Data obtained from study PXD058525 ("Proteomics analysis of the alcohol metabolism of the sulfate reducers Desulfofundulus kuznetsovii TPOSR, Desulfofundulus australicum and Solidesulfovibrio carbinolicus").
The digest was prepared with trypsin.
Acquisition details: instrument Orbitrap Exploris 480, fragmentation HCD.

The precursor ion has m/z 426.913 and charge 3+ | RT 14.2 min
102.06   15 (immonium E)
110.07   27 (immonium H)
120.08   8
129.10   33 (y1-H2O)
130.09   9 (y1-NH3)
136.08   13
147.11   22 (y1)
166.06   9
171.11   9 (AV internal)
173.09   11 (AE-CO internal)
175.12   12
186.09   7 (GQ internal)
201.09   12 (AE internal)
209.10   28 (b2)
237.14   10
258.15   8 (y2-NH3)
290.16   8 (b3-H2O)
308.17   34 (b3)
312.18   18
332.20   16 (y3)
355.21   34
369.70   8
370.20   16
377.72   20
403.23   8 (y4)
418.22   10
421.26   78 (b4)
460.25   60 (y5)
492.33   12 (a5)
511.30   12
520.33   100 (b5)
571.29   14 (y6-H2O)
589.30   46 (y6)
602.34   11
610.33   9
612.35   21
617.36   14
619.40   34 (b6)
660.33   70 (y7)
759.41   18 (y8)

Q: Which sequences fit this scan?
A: {"HAVIVVAEGAGQK": "very strong"}

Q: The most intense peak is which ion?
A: The signal at m/z 520.33 corresponds to b5, namely the first 5 residues (HAVIV), charge 1+.

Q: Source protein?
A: Diphosphate--fructose-6-phosphate 1-phosphotransferase (C3Y92_15425, A0A4P6HPC6, Solidesulfovibrio carbinolicus), residues 297 to 309.

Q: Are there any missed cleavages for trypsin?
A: There are none.

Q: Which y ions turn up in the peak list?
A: y1, y3, y4, y5, y6, y7 and y8.